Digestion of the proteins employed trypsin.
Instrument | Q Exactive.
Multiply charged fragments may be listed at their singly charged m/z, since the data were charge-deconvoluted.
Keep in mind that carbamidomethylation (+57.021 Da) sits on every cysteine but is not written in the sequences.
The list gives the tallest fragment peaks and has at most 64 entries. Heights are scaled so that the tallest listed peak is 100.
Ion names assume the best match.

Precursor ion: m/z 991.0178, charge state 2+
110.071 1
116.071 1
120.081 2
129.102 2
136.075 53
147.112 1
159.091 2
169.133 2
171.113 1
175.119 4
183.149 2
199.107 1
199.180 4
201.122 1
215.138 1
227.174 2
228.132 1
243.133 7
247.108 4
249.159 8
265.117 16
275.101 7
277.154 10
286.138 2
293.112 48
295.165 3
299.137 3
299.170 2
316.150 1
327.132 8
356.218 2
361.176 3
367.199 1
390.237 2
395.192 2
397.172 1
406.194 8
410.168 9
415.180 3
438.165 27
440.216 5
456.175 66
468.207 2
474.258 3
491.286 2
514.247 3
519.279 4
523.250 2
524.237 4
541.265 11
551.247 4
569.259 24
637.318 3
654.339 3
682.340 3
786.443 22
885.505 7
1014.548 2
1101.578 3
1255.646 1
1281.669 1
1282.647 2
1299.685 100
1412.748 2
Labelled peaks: imm Y = 136.08, internal PT-CO = 171.11, y1 = 175.12, internal PT = 199.11, internal LI-CO = 199.18, internal LT = 215.14, internal LI = 227.17, internal YL-CO = 249.16, a2 = 265.12, b2-H2O = 275.10, internal YL = 277.15, internal PTS = 286.14, b2 = 293.11, internal YY-CO = 299.14, internal SEV = 316.15, internal YY = 327.13, internal YLI = 390.24, internal PTSE = 415.18, b3-H2O = 438.17, internal YYL = 440.22, b3 = 456.18, internal PTSEV = 514.25, a4 = 541.27, b4-H2O = 551.25, b4 = 569.26, b5 = 682.34, y7 = 786.44, y8 = 885.51, y9 = 1014.55, y10 = 1101.58, y12-H2O = 1281.67, y12-NH3 = 1282.65, y12 = 1299.69, y13 = 1412.75
Candidate: EYYLIPTSEVPLTNSVR (0.99)
PTMs: none
Chemical formula: C90H141N21O29
Precursor mass error: +0.3 ppm
Share of listed intensity explained: 85%
Bonds covered: 9 of 16
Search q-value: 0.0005
Precursor neutral mass: 1980.021 Da
Residues the ladder does not order: E1-Y2, P6-T7, P11-V16